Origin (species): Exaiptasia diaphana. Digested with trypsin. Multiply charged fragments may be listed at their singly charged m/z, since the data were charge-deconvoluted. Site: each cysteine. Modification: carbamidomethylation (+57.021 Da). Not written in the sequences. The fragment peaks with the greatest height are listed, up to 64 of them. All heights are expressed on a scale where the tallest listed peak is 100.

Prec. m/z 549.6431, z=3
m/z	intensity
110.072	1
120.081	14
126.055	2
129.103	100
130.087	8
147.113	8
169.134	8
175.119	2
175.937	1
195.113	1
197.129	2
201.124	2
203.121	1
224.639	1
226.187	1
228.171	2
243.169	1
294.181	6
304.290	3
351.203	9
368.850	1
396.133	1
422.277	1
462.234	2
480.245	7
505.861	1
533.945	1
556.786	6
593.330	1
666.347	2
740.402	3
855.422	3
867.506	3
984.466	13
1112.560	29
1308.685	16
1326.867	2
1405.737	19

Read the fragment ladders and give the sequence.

Since the precursor at m/z 549.6431 has charge 3+, its neutral mass is 1645.907 Da.

We read the y series from the C-terminus, starting from water plus a proton (19.018):
y1 147.113: +128.095 = K
y2 294.181: +147.068 = F
y3 351.203: +57.022 = G
y4 480.245: +129.042 = E
y5 593.330: +113.085 = L/I
y6 740.402: +147.072 = F
y7 855.422: +115.020 = D
y8 984.466: +129.044 = E
y9 1112.560: +128.094 = K
y11 1308.685: +196.125 = a gap that could be P + V
y12 1405.737: +97.052 = P
From the last y ion up to MH+: 241.18 = a gap that could be K + L/I

Partial sequence: {241.18}P{196.125}KEDFLEGFK. Mass does not tell L from I, so L stands for either.

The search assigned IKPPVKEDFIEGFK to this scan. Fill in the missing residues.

241.18 = IK (calculated 241.179)
196.125 = PV (calculated 196.121)
Total: 1645.908 Da calculated, 1645.907 Da from the precursor.

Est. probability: 99%
Peak annotations:
147.113: y1
294.181: y2
351.203: y3
480.245: y4
593.330: y5
740.402: y6
855.422: y7
984.466: y8
1112.560: y9
556.786: y9++
1308.685: y11
1405.737: y12
129.103: y1-H2O
130.087: y1-NH3
462.234: y4-H2O
169.134: int. PV-CO
195.113: int. PP
197.129: int. PV
228.171: int. VK
422.277: int. KPPV
666.347: int. PPVKED
120.081: F immonium